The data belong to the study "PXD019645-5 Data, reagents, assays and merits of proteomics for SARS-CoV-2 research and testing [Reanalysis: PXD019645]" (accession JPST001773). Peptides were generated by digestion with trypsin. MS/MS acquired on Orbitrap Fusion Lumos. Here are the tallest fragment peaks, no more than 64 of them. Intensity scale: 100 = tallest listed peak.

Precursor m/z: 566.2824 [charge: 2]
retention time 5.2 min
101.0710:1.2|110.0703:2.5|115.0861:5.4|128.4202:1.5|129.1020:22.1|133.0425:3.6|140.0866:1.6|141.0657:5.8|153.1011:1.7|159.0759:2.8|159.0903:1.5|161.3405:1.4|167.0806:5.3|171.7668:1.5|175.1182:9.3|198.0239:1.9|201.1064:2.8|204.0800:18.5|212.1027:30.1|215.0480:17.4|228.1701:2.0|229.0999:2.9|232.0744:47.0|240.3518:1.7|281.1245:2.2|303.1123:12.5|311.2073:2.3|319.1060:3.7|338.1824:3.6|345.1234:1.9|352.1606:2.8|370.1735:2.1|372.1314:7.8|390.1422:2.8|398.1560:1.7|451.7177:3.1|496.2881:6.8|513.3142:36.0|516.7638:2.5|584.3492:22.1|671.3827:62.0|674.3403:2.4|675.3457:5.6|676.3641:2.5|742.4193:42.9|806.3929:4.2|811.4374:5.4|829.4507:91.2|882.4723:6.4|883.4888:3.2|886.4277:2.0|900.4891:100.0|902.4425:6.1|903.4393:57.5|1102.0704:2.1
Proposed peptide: AC(+57.02)ASASAPAGLR
Probability: 0.99
PTMs: carbamidomethylation on C2; Monoisotopic mass: 1130.5502 Da; Precursor error: +0.0 ppm; Cleavages seen: 7 of 11; Precursor neutral mass: 1130.550 Da
What each peak is:
y10: 900.4891
y9: 829.4507
y7: 671.3827
b2: 232.0744
y8: 742.4193
y5: 513.3142
y6: 584.3492
a2: 204.0800
b3: 303.1123
y1: 175.1182
b4-H2O: 372.1314
y5-NH3: 496.2881
y10-H2O: 882.4723
AS-H2O internal: 141.0657
y9-H2O: 811.4374
C(+57.02)AS internal: 319.1060
Imm-C(cam): 133.0425
b4: 390.1422
AS internal: 159.0759